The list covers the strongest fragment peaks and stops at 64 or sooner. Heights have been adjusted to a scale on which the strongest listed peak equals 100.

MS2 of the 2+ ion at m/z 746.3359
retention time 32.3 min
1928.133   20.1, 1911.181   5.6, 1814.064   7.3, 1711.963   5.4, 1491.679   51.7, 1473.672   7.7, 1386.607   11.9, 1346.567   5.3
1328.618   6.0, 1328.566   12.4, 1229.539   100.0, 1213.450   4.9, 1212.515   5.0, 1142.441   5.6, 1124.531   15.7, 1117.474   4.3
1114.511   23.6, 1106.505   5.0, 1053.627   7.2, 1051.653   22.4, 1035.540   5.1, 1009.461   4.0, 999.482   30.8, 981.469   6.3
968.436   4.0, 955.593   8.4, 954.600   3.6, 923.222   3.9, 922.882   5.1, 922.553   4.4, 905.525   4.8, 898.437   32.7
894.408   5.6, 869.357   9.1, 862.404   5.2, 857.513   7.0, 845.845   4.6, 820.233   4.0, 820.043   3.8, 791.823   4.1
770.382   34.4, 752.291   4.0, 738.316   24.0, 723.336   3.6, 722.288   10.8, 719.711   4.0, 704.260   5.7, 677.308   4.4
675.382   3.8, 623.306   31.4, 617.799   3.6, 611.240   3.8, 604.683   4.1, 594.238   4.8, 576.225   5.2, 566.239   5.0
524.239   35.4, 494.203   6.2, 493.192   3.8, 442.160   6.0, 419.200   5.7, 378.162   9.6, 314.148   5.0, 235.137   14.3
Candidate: YVDDTQFVRFDS
ID confidence: confident
Also possible: none
Modified residues: none
Calculated monoisotopic mass: 1490.6678 Da
Precursor mass error: -7.1 ppm
Explained intensity: 64%
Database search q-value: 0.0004
What each peak is:
1928.133   20.1 <none>, 1911.181   5.6 <none>, 1814.064   7.3 <none>, 1711.963   5.4 <none>, 1491.679   51.7 <precursor>, 1473.672   7.7 <none>, 1386.607   11.9 <b11>, 1346.567   5.3 <none>
1328.618   6.0 <y11>, 1328.566   12.4 <none>, 1229.539   100.0 <y10>, 1213.450   4.9 <none>, 1212.515   5.0 <y10-NH3>, 1142.441   5.6 <none>, 1124.531   15.7 <b9>, 1117.474   4.3 <none>
1114.511   23.6 <y9>, 1106.505   5.0 <b9-H2O>, 1053.627   7.2 <none>, 1051.653   22.4 <none>, 1035.540   5.1 <none>, 1009.461   4.0 <none>, 999.482   30.8 <y8>, 981.469   6.3 <y8-H2O>
968.436   4.0 <b8>, 955.593   8.4 <none>, 954.600   3.6 <none>, 923.222   3.9 <none>, 922.882   5.1 <none>, 922.553   4.4 <none>, 905.525   4.8 <none>, 898.437   32.7 <y7>
894.408   5.6 <none>, 869.357   9.1 <b7>, 862.404   5.2 <none>, 857.513   7.0 <none>, 845.845   4.6 <none>, 820.233   4.0 <none>, 820.043   3.8 <none>, 791.823   4.1 <none>
770.382   34.4 <y6>, 752.291   4.0 <none>, 738.316   24.0 <none>, 723.336   3.6 <none>, 722.288   10.8 <b6>, 719.711   4.0 <none>, 704.260   5.7 <none>, 677.308   4.4 <none>
675.382   3.8 <none>, 623.306   31.4 <y5>, 617.799   3.6 <none>, 611.240   3.8 <none>, 604.683   4.1 <none>, 594.238   4.8 <b5>, 576.225   5.2 <b5-H2O>, 566.239   5.0 <a5>
524.239   35.4 <y4>, 494.203   6.2 <none>, 493.192   3.8 <b4>, 442.160   6.0 <none>, 419.200   5.7 <int. RFD>, 378.162   9.6 <b3>, 314.148   5.0 <none>, 235.137   14.3 <a2>

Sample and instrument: The material is from Homo sapiens. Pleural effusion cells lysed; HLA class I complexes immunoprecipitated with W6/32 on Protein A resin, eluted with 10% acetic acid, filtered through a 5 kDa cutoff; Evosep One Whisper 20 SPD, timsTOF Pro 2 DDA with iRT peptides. Conditions of this sample: material: pleural effusion cells; clinical group: epithelioid malignant pleural mesothelioma; extract: HLA class I peptides (W6/32 immunoprecipitation). The spectra come from peptides that were not subjected to protease digestion. Acquisition was done on Bruker Daltonics timsTOF series.